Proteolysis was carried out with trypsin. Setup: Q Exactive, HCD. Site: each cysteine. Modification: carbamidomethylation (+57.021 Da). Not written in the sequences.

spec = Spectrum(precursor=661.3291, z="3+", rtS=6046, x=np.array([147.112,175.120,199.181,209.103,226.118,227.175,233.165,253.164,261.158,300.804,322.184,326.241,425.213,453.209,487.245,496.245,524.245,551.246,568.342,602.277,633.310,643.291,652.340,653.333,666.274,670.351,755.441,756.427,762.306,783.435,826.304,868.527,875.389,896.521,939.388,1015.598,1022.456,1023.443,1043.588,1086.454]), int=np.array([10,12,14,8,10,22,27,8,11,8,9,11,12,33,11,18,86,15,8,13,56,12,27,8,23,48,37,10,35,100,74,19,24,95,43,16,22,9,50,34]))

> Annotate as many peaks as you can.
147.112 (y1), 551.246 (y4), 666.274 (y5), 826.304 (y6), 939.388 (y7), 1086.454 (y8), 670.351 (b6), 783.435 (b7), 896.521 (b8), 1043.588 (b9), 602.277 (y5-CH4SO), 762.306 (y6-CH4SO), 875.389 (y7-CH4SO), 1022.456 (y8-CH4SO), 253.164 (b2-NH3), 175.120 (b3-H2O²⁺), 652.340 (b6-H2O), 653.333 (b6-NH3), 755.441 (a7), 868.527 (a8), 199.181 (internal IL-CO), 227.175 (internal IL), 233.165 (internal LF-CO), 261.158 (internal LF)

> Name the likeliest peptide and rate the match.
IRPESSILFLCDM[Oxidation]QEK, firm